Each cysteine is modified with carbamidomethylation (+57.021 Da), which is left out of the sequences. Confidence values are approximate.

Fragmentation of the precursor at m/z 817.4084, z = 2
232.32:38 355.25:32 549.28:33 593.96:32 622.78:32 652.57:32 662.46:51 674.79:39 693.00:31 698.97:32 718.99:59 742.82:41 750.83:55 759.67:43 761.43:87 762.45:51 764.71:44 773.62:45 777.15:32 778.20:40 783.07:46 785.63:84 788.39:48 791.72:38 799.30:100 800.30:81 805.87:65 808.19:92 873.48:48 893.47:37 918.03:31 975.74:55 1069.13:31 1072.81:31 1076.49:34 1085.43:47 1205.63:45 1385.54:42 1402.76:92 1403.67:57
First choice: GEEIETDVVLM[+15.9949]AVGR (prob. 99%)
PTMs: oxidation on M11
Formula: C68H116N18O26S
Calculated mass: 1632.8029 Da
Precursor mass error: -0.4 ppm
Backbone bonds with an ion: 7 of 14
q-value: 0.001
Protein's organism: Ceratopteris richardii
Precursor neutral mass: 1632.802 Da
Fragment assignments: 232.32 [y2]; 549.28 [y5]; 662.46 [y6]; 761.43 [y7]; 762.45 [y7 M+1]; 808.19 [precursor-18(2+)]; 873.48 [b8]; 975.74 [y9]; 1076.49 [y10]; 1085.43 [b10]; 1205.63 [y11]; 1402.76 [b13]; 1403.67 [b13 M+1]

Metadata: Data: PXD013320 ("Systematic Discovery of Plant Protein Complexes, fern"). Sample organism: Ceratopteris richardii. Sample conditions: run type: fraction series; material: frond extract; extract: native extract, size exclusion chromatography. Protein digestion was performed with trypsin. Source instrument: Orbitrap Fusion. The fragment scans are low resolution (about ±0.5 m/z).